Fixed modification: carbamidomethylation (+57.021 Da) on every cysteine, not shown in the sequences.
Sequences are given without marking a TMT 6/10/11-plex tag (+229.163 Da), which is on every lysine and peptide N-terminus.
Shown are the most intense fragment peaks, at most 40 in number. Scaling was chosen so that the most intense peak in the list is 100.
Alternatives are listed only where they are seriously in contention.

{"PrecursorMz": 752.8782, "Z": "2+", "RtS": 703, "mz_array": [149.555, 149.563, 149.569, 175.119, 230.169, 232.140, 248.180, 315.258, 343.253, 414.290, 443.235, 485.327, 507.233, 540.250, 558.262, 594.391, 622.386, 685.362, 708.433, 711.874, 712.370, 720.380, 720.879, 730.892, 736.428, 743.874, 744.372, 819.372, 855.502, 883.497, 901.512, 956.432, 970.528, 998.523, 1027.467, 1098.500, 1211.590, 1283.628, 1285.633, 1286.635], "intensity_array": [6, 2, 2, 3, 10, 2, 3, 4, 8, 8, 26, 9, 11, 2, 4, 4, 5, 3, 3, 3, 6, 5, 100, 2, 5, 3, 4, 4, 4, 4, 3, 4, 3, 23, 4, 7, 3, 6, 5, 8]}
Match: LAAHNFN[+0.9840]GAM[+15.9949]GR (99%)
Formula: C61[13C]4H102N19[15N]O19S; Intensity explained: 82%; From protein: Succinyl-CoA:3-ketoacid-coenzyme A transferase (CTHT_0017510, G0S2K1); Location: 225-236; Neutral mass: 1503.742 Da
Fragment matches: 175.119: y1; 230.169: cleaved tag; 232.140: y2; 315.258: a1; 343.253: b1; 414.290: b2; 443.235: y5-64; 485.327: b3; 507.233: y5; 558.262: y6-64; 594.391: a4; 622.386: b4; 708.433: a5; 720.879: parent-64^2; 736.428: b5; 743.874: parent-18^2; 744.372: parent-17^2; 819.372: y8-64; 855.502: a6; 883.497: b6; 956.432: y9-64; 970.528: a7; 998.523: b7; 1027.467: y10-64; 1098.500: y11-64

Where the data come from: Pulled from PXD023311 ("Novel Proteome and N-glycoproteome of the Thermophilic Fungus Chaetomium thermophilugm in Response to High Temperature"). This sample is of Thermochaetoides thermophila origin. Sample details: strain: CGMCC 3.17990; material: mycelium; medium: CCM medium; time: 3 days growth; temperature: 30, 50 and 55 °C mixed in one TMT set; fraction: 6. The proteins were cleaved with trypsin. MS instrument: Q Exactive Plus | fragmentation: HCD.